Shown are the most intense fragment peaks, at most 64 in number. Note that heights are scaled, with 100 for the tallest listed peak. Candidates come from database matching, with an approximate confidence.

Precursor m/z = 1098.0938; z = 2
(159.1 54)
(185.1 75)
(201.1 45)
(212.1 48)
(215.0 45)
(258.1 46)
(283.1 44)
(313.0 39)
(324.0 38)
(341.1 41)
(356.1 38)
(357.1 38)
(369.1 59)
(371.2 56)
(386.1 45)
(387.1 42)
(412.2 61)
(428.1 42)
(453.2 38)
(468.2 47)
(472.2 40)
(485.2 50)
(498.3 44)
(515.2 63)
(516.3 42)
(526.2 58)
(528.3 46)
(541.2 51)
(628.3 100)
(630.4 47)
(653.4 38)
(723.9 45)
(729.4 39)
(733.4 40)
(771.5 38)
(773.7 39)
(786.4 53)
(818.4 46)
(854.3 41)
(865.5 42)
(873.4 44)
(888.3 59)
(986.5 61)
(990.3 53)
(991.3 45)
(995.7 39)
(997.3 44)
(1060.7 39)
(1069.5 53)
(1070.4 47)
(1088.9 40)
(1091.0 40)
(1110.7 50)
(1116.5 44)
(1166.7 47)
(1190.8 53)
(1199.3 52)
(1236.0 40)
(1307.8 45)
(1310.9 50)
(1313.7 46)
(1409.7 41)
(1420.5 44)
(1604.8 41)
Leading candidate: (+57.02)-SLQELFLAHILSPWGAEVK
Posterior probability: 0.75
Other possibilities: something else (0.25)
Ions assigned: 628.3 b5, 515.2 b4, 986.5 y9, 369.1 b3-17, 888.3 b7, 159.1 immonium W, 786.4 y7, 258.1 b2, 386.1 b3, 1307.8 y12, 873.4 y8, 1409.7 b12, 1088.9 p-18(2+)

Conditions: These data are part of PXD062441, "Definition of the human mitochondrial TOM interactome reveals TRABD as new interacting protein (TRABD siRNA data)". The analysed material came from Homo sapiens. Digestion of the proteins employed trypsin. Acquisition details: instrument Orbitrap Ascend, fragmentation HCD. Low-resolution MS/MS; allow 0.5 m/z on fragment masses.